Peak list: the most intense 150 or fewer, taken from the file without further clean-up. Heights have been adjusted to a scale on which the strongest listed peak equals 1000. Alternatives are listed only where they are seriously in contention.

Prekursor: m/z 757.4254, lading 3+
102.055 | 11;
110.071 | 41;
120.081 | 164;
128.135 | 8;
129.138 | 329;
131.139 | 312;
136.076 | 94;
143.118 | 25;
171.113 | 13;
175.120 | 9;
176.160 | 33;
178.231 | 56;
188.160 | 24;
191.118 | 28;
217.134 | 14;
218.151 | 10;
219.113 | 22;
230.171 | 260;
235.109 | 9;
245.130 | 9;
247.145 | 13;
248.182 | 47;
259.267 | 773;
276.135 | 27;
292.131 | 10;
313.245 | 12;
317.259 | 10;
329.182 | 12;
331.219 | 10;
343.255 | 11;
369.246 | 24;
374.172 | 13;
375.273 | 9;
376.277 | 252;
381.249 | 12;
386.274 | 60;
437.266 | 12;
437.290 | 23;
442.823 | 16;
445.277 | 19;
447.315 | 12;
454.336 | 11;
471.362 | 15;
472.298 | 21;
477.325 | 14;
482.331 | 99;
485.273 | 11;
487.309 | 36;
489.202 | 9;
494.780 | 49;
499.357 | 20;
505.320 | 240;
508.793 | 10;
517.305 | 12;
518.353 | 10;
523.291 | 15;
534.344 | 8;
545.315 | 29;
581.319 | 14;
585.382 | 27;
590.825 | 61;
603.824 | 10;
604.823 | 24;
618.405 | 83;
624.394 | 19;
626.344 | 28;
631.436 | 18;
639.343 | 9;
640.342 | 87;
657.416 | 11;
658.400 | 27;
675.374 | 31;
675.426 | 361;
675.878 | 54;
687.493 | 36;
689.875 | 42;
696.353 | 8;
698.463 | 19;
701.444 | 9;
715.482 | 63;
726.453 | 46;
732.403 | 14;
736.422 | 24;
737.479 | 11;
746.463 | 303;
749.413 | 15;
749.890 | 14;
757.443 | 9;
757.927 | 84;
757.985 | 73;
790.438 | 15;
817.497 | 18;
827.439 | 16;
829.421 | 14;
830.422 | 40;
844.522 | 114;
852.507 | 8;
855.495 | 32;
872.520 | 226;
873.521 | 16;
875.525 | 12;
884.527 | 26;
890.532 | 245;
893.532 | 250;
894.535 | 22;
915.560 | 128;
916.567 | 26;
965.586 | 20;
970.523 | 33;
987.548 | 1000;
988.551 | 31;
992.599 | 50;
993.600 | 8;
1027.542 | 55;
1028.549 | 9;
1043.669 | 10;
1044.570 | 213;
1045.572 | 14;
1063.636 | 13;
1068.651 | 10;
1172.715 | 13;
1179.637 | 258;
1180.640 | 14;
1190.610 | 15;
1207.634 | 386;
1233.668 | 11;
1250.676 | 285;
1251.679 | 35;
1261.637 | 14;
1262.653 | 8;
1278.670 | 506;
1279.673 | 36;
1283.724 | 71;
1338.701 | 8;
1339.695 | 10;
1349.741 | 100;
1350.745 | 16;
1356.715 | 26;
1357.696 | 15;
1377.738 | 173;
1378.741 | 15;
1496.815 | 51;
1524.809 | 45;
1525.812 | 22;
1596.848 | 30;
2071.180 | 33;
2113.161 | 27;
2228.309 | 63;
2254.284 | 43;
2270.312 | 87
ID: (tmt)-RLPFEN(deam)GYAVFAGLEK(tmt), 99%
Elemental formula: C101[13C]8H166N22[15N]2O28
Calculated monoisotopic mass: 2269.2512 Da
Mass error: +1.4 ppm
Bond coverage: 13 of 15
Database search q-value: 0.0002
Taxon: Bacillus subtilis
Neutral mass: 2269.254 Da
Stretches of unproven order: P3-E5
Peak labels: 376.277 (y1), 505.320 (y2), 618.405 (y3), 675.426 (y4), 746.463 (y5), 893.532 (y6), 992.599 (y7), 1063.636 (y8), 1283.724 (y10), 386.274 (b1), 499.357 (b2), 872.520 (b5), 987.548 (b6), 1044.570 (b7), 1207.634 (b8), 1278.670 (b9), 1377.738 (b10), 1524.809 (b11), 487.309 (y2-H2O), 657.416 (y4-H2O), 658.400 (y4-NH3), 875.525 (y6-H2O), 829.421 (y13-NH3++), 482.331 (b2-NH3), 726.453 (b4-NH3), 855.495 (b5-NH3), 970.523 (b6-NH3), 485.273 (b6-H2O++), 1027.542 (b7-NH3), 1190.610 (b8-NH3), 1261.637 (b9-NH3), 471.362 (a2), 844.522 (a5), 1179.637 (a8), 1250.676 (a9), 1349.741 (a10), 1496.815 (a11), 143.118 (int AV-CO), 171.113 (int AV), 191.118 (int FA-CO), 217.134 (int PF-CO), 219.113 (int FA), 235.109 (int YA), 245.130 (int PF), 247.145 (int VF), 276.135 (int FAG), 292.131 (int GYA), 374.172 (int PFE), 489.202 (int PFEN(deam)), 102.055 (imm E), 120.081 (imm F), 136.076 (imm Y), 230.171 (intact tag), 128.135 (reporter ion), 129.138 (reporter ion), 131.139 (reporter ion), 873.521 (b5 13C), 894.535 (y6 13C), 988.551 (b6 13C), 993.600 (y7 13C), 1028.549 (b7-NH3 13C), 1045.572 (b7 13C), 1180.640 (a8 13C), 1251.679 (a9 13C), 1279.673 (b9 13C), 1350.745 (a10 13C), 1378.741 (b10 13C), 1525.812 (b11 13C)

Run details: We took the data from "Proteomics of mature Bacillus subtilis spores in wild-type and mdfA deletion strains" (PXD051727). Organism(s): Bacillus subtilis PY79. Enzyme used for proteolysis: trypsin. Recorded on Orbitrap Fusion.